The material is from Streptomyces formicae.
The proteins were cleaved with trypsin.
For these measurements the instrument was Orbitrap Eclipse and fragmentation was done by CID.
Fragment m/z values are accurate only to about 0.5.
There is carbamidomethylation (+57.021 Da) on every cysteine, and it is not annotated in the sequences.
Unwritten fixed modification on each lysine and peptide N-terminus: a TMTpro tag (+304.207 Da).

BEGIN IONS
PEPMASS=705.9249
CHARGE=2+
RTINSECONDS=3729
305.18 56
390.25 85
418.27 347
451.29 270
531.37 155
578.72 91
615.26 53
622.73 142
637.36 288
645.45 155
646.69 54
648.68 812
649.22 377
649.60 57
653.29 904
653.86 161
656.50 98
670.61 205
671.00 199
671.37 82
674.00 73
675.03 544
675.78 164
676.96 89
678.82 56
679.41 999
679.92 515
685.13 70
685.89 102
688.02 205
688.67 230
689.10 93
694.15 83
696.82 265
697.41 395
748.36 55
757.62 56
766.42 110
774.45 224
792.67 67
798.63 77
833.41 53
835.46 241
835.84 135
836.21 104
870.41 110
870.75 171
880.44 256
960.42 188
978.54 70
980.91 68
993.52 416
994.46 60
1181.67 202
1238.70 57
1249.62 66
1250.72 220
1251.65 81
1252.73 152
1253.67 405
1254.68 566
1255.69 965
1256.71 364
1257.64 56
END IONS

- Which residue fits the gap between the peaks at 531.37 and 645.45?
  Delta = 114.08; match: asparagine (N) (residue mass 114.04).

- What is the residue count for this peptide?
  Length: 7 residues.

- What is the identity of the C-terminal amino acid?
  K, that is, lysine.

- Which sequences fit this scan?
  {"LLNEGEK": "high"}

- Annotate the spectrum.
  993.52 -> y6 | 418.27 -> b1 | 637.36 -> y3 | 451.29 -> y1 | 696.82 -> precursor-H2O++ | 880.44 -> y5 | 774.45 -> b4 | 960.42 -> b6 | 531.37 -> b2 | 645.45 -> b3 | 766.42 -> y4 | 390.25 -> a1 | 994.46 -> y6 isotope | 748.36 -> y4-H2O

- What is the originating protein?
  Pyruvate oxidase (KY5_7560c, A0A291QLY8), residues 204 to 210.